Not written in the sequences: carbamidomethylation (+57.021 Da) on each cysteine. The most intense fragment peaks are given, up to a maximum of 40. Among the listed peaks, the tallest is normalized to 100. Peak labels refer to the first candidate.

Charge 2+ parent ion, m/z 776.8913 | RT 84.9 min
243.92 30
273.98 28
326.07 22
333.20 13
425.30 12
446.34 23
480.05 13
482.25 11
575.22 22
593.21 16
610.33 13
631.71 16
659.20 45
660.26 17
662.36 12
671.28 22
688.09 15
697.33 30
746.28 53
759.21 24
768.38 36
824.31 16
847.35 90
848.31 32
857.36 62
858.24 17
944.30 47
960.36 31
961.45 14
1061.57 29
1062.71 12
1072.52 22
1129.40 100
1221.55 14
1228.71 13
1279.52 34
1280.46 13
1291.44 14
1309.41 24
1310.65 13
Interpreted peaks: 243.92 y2 +PK | 659.20 y7 | 746.28 y8 +S | 847.35 y9 +T | 960.36 y10 +L | 1061.57 y11 +T | 1279.52 y13 +SM | 273.98 b2 +LC | 593.21 b5 +SMT | 1309.41 b13 | 575.22 b5-18 | 688.09 b6-18 | 1291.44 b13-18 | 660.26 y7 isotope | 848.31 y9 isotope | 961.45 y10 isotope | 1062.71 y11 isotope | 1280.46 y13 isotope
Rank 1: LCSMTLTSGSTGLPK
Certainty: 0.99
Modified residues: only the fixed ones | Theoretical neutral mass: 1551.7637 Da | Bond coverage: 7 of 14 | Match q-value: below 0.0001 | From protein: 2-succinylbenzoate--CoA ligase (menE, P37353) | Protein positions: 136-150 | Taxon: Escherichia coli | Neutral mass: 1551.768 Da

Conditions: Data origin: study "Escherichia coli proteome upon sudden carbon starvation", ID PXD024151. The sample is from Escherichia coli. Sample conditions: material: cells. Digestion protease: trypsin. Setup: LTQ Orbitrap Elite, CID. Expect fragment mass errors of up to 0.5 m/z.